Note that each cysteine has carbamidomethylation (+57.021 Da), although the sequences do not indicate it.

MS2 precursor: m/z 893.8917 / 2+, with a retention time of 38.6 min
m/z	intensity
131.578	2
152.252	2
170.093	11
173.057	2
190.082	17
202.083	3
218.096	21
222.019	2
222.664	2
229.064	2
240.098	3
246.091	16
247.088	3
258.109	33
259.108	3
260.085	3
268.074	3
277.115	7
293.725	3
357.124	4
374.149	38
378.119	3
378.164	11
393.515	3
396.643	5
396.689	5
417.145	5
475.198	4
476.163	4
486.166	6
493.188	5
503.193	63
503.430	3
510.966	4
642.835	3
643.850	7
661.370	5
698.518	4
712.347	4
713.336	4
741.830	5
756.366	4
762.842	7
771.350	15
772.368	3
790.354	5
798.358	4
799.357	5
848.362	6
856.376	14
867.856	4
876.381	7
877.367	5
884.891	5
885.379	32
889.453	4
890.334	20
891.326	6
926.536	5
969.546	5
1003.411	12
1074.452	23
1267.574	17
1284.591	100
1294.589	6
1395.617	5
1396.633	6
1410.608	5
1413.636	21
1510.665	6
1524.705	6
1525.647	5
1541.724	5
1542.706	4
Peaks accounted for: {"y2": 190.082, "y3": 277.115, "y4": 378.164, "y5": 493.188, "y8": 890.334, "y9": 1003.411, "y10": 1074.452, "y12": 1284.591, "y13": 1413.636, "y14(2+)": 771.350, "b2": 246.091, "b3": 374.149, "b4": 503.193, "b6": 713.336, "b11": 1294.589, "b13": 1510.665, "b14(2+)": 799.357, "b15(2+)": 856.376, "y2-NH3": 173.057, "y3-H2O": 259.108, "y3-NH3": 260.085, "y5-NH3": 476.163, "y12-NH3": 1267.574, "y13-H2O": 1395.617, "y14-NH3(2+)": 762.842, "b2-NH3": 229.064, "b3-NH3": 357.124, "b4-NH3": 486.166, "b14-H2O(2+)": 790.354, "a2": 218.096, "a4": 475.198, "precursor-H2O(2+)": 884.891, "precursor-NH3(2+)": 885.379, "internal SN": 202.083, "internal QE-H2O": 240.098, "internal QE": 258.109, "internal PIALHE": 661.370}
Best match: NMQEPIALHEMDTSNG - 0.99
Chemical formula: C72H115N21O28S2 | Bonds covered: 11 of 15 | Source protein: Coronin-1C (CORO1C, Q9ULV4) | Measured neutral mass: 1785.769 Da

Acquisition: Sample species: Homo sapiens. The spectra were recorded with HCD fragmentation.